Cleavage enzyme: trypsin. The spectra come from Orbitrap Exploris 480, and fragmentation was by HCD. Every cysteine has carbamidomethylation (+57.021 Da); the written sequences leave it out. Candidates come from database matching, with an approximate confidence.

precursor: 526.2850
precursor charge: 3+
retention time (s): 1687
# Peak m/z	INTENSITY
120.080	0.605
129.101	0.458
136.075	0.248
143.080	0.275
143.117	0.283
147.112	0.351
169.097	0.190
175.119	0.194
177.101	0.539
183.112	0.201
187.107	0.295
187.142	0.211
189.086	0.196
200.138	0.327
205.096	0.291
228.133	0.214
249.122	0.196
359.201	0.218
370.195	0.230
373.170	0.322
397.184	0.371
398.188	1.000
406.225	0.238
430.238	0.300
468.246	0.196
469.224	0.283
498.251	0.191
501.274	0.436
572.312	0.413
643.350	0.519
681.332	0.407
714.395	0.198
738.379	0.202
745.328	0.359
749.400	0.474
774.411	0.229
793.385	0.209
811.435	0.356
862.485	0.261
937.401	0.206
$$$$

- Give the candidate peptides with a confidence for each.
  QVPVAAEAPAAAAAPSR
Confidence: confident, 99%

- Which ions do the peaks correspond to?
  175.119	y1
200.138	a2
228.133	b2
359.201	y3
406.225	y9++
430.238	y4
468.246	internal-PVAAE
501.274	y5
572.312	y6
643.350	y7
714.395	y8
811.435	y9

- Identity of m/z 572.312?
  At m/z 572.312 the ion is y6, which denotes the last 6 residues (AAAPSR), charge 1+.